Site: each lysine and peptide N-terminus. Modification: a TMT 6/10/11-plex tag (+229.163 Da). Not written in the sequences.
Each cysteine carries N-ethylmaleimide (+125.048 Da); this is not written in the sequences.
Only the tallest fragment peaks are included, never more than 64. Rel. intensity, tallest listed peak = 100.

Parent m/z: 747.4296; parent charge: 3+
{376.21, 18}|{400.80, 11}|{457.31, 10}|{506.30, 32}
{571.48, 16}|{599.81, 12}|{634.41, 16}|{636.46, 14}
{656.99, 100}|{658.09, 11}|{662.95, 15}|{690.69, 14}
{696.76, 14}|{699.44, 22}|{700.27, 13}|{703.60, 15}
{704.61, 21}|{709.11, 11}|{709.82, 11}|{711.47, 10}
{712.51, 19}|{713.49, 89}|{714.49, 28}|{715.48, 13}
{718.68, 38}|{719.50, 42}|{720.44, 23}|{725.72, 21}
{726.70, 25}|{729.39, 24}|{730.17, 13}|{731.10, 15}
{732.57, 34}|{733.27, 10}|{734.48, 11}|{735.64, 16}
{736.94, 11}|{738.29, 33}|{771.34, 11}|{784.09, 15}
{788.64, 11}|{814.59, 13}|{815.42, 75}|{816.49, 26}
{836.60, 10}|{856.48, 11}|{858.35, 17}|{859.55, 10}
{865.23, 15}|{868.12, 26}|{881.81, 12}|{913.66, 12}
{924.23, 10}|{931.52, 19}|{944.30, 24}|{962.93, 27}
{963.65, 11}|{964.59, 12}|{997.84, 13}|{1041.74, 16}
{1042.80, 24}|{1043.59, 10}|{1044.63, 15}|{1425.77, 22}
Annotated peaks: 376.21 is y3-NH3, 400.80 is b3 2+, 457.31 is b4 2+, 506.30 is y4, 571.48 is b5 2+, 599.81 is b6 2+, 656.99 is b7 2+, 704.61 is b8-H2O 2+, 713.49 is b8 2+, 718.68 is y6, 815.42 is y7, 816.49 is y7 isotope, 868.12 is b11 2+, 913.66 is b4, 1425.77 is b8
Leading candidate: KNVLCGNIPPDLFAR (99%)
PTMs: only the fixed ones
Formula: C96[13C]8H168N24[15N]2O26S
Precursor mass error: +5.2 ppm
Bond coverage: 8 of 14
From protein: Transcription elongation factor A protein 1 (Tcea1, P10711)
Protein positions: 208-222
Protein's organism: Mus musculus

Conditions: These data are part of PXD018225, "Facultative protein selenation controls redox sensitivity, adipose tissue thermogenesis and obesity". Source organism: Mus musculus. Proteolytic enzyme: trypsin. Recorded with CID fragmentation (instrument: LTQ Orbitrap Velos). Expect fragment mass errors of up to 0.5 m/z.